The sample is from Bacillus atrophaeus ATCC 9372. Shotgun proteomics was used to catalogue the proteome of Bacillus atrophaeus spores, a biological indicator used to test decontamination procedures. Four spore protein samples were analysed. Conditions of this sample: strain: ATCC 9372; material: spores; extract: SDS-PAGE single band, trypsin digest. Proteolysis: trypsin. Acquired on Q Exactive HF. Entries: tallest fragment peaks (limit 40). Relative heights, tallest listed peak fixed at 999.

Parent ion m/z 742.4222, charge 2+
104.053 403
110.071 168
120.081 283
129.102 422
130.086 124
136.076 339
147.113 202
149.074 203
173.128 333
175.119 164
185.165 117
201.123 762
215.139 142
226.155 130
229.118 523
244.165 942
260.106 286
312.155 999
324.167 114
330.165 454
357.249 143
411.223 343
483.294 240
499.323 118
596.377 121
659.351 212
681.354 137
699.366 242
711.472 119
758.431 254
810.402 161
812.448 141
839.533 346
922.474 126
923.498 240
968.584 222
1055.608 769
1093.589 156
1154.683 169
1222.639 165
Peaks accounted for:
147.113 → y(1) +K
244.165 → y(2) +P
357.249 → y(3) +I
499.323 → y(5) +AA
711.472 → y(7) +VL
839.533 → y(9) +GA
968.584 → y(10) +E
1055.608 → y(11) +S
1154.683 → y(12) +V
229.118 → b(2) +DL
330.165 → b(3) +T
129.102 → y(1)-H2O
130.086 → y(1)-NH3
226.155 → y(2)-H2O
312.155 → b(3)-H2O
411.223 → b(4)-H2O
201.123 → a(2)
215.139 → int. LT
Call: DLTVSEGAVLAAIPK [confident, 99%]
PTMs: none | Chemical formula: C66H114N16O22 | Precursor error: +0.3 ppm | Bonds covered: 10 of 14 | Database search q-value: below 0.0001 | Observed mass: 1482.830 Da